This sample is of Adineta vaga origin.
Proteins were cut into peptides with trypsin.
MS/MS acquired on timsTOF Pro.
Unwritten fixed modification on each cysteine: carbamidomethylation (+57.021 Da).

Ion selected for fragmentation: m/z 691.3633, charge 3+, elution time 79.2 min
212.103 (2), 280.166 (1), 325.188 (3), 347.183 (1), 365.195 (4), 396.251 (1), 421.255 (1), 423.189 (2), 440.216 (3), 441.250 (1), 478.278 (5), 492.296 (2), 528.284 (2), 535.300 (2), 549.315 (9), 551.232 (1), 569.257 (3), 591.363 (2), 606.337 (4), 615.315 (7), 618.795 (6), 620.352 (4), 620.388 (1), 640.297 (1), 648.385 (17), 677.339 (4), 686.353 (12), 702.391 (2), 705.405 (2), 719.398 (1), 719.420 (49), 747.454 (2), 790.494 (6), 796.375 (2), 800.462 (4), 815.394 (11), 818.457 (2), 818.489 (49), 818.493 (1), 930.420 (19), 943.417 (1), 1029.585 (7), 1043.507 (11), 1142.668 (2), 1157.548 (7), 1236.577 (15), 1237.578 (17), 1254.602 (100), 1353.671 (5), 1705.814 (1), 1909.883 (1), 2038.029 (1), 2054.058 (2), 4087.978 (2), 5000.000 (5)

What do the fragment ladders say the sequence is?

From precursor m/z 691.3633 and charge 3+, the neutral mass comes to 2071.068 Da.

y ions, from the C-terminus, starting at water plus a proton (19.018):
y ion 441.250: +422.232 = a gap, left open
y ion 528.284: +87.034 = S
y ion 615.315: +87.031 = S
y ion 686.353: +71.038 = A
y ion 815.394: +129.041 = E
y ion 930.420: +115.026 = D
y ion 1043.507: +113.087 = L/I
y ion 1157.548: +114.041 = N
y ion 1254.602: +97.054 = P
y ion 1353.671: +99.069 = V
The whole peptide (MH+) lies 718.40 above the last y ion, matching a gap, left open

b ions in order from the N-terminus, measured from a proton (1.007):
b ion 365.195: +364.188 = a gap, left open
b ion 478.278: +113.083 = L/I
b ion 549.315: +71.037 = A
b ion 648.385: +99.070 = V
b ion 719.420: +71.035 = A
b ion 818.489: +99.069 = V
b ion 1029.585: +211.096 = a gap consistent with N + P
b ion 1142.668: +113.083 = L/I

These singly charged ions give only part of the sequence: {364.188}LAVAVPNLDEASS{422.232}. I and L are not distinguished.

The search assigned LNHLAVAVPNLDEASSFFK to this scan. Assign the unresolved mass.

LNH accounts for the 364.188 gap (calc. 364.186).
FFK accounts for the 422.232 gap (calc. 422.232).
The peptide's calculated mass is 2071.074 Da.

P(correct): 0.99
Peaks accounted for:
m/z 441.250: y3 +FFK
m/z 528.284: y4 +S
m/z 615.315: y5 +S
m/z 686.353: y6 +A
m/z 815.394: y7 +E
m/z 930.420: y8 +D
m/z 1043.507: y9 +L
m/z 1157.548: y10 +N
m/z 1254.602: y11 +P
m/z 1353.671: y12 +V
m/z 677.339: y12^2+
m/z 365.195: b3 +LNH
m/z 478.278: b4 +L
m/z 549.315: b5 +A
m/z 648.385: b6 +V
m/z 719.420: b7 +A
m/z 818.489: b8 +V
m/z 1029.585: b10 +PN
m/z 1142.668: b11 +L
m/z 1237.578: y11-NH3
m/z 618.795: y11-H2O^2+
m/z 347.183: b3-H2O
m/z 702.391: b7-NH3
m/z 620.352: b12-H2O^2+
m/z 620.388: a6
m/z 790.494: a8
m/z 212.103: internal-PN
m/z 325.188: internal-PNL
m/z 421.255: internal-HLAV
m/z 440.216: internal-PNLD
m/z 569.257: internal-PNLDE
m/z 640.297: internal-PNLDEA